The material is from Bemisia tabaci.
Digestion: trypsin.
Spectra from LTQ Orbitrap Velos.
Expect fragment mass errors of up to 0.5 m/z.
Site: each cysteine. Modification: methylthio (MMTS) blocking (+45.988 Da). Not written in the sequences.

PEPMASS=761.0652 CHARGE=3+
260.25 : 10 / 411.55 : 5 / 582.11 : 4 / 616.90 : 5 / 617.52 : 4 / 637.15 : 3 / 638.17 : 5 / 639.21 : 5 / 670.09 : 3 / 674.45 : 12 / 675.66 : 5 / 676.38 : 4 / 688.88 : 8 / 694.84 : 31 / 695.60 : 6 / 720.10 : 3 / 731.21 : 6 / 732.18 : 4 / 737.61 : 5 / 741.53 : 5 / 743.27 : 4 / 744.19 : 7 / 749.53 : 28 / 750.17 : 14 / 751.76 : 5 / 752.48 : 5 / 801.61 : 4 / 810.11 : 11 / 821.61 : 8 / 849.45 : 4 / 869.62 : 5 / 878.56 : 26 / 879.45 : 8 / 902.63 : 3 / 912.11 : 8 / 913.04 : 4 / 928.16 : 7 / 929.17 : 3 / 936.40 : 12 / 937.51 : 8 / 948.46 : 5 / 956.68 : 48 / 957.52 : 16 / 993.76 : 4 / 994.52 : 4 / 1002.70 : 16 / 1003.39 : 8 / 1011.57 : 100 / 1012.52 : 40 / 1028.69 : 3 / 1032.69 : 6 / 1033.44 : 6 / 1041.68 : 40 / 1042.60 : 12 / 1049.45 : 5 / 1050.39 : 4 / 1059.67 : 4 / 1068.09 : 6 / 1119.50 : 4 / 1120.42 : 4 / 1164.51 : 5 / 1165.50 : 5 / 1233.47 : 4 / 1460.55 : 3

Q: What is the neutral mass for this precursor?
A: Applying (m/z − 1.00728) × 3 yields 2280.174 Da.

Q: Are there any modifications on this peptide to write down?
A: Nope.

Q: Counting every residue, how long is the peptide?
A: Residue count: 21.

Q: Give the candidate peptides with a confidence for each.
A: AQGIGVHTPEEIIDFGKNDLK, 0.99

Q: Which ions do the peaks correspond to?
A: 260.25 [y2]; 582.11 [y10(2+)]; 616.90 [b12(2+)]; 674.45 [y6]; 688.88 [y19-18(3+)]; 694.84 [y19(3+)]; 731.21 [b14(2+)]; 810.11 [y14(2+)]; 821.61 [y7]; 878.56 [y15(2+)]; 928.16 [y16(2+)]; 936.40 [y8]; 937.51 [y8 13C]; 956.68 [y17(2+)]; 1002.70 [b19-18(2+)]; 1011.57 [b19(2+)]; 1041.68 [y19(2+)]; 1068.09 [b20(2+)]; 1119.50 [b11]

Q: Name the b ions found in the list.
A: b11, b12, b14, b19 and b20.

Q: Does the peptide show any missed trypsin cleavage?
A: 1 missed, following K17.